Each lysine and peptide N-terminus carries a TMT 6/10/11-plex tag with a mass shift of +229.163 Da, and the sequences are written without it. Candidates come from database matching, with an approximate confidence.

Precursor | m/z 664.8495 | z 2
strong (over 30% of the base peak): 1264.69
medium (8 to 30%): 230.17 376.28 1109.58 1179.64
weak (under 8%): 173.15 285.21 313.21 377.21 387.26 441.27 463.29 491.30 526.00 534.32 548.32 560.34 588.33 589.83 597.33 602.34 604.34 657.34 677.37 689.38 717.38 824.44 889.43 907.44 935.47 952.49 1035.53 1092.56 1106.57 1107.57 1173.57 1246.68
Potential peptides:
* M[Oxidation]QFEGDK: 90%
Modified residues: oxidation on M1; Calculated mass: 1327.6848 Da; Intensity explained: 27%; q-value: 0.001; Protein match: 6-phosphogluconate dehydrogenase, decarboxylating (PGD, A0A8C0NZ22); Taxon: Canis lupus; Precursor neutral mass: 1327.684 Da; Stretches of unproven order: none
Annotation:
m/z 376.28: y1
m/z 491.30: y2
m/z 548.32: y3
m/z 677.37: y4
m/z 824.44: y5
m/z 952.49: y6
m/z 377.21: b1
m/z 935.47: y6-17
m/z 441.27: b2-64
m/z 588.33: b3-64
m/z 717.38: b4-64
m/z 889.43: b6-64
m/z 230.17: cleaved tag

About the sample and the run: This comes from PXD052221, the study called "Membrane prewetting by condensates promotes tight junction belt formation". The sample is from Canis lupus familiaris. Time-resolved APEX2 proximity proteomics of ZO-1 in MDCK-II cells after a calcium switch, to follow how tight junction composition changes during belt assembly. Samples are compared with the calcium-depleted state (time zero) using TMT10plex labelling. Experimental condition: strain: MDCK-II. For digestion, trypsin was used. The peptides were measured on Orbitrap Fusion Lumos.